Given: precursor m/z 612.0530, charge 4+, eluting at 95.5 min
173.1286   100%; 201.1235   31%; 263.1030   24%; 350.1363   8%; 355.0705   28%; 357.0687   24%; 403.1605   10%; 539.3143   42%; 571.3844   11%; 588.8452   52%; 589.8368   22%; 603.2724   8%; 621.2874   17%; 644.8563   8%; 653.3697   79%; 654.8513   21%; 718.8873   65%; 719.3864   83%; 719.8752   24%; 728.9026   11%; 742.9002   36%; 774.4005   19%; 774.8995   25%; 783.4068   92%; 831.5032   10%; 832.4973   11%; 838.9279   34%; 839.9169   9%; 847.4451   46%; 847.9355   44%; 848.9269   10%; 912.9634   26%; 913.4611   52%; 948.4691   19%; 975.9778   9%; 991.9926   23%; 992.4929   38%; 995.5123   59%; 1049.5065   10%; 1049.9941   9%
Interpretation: SIFN[Deamidated]SAMQEMEVYVENIRRK, 99%
Modified residues: deamidation on N4
Chemical formula: C105H169N29O34S2
Calculated mass: 2444.1828 Da
Precursor mass error: +0.0 ppm
Bonds covered: 11 of 19
Observed mass: 2444.183 Da
Peak annotations: y8(2+) 539.31, y9(2+) 588.85, y10(2+) 653.37, y11(2+) 718.89, y12(2+) 783.41, y13(2+) 847.45, y14(2+) 912.96, y15(2+) 948.47, y16(2+) 991.99, y17(2+) 1049.51, b2 201.12, b6 621.29, y10-NH3(2+) 644.86, y12-H2O(2+) 774.40, y12-NH3(2+) 774.90, y13-NH3(2+) 838.93, b6-H2O 603.27, a2 173.13, internal FN[Deamidated] 263.10, internal FN[Deamidated]S 350.14, y11(2+) isotope 719.39, y14(2+) isotope 913.46, y16(2+) isotope 992.49

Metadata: This one is from Homo sapiens. Sample conditions: strain: U2OS; treatment: hydroxyurea; time: 24 h; extract: His10-SUMO-2 conjugate purification (denaturing). The peptides come from proteins digested with trypsin. Which fragmentation method? HCD.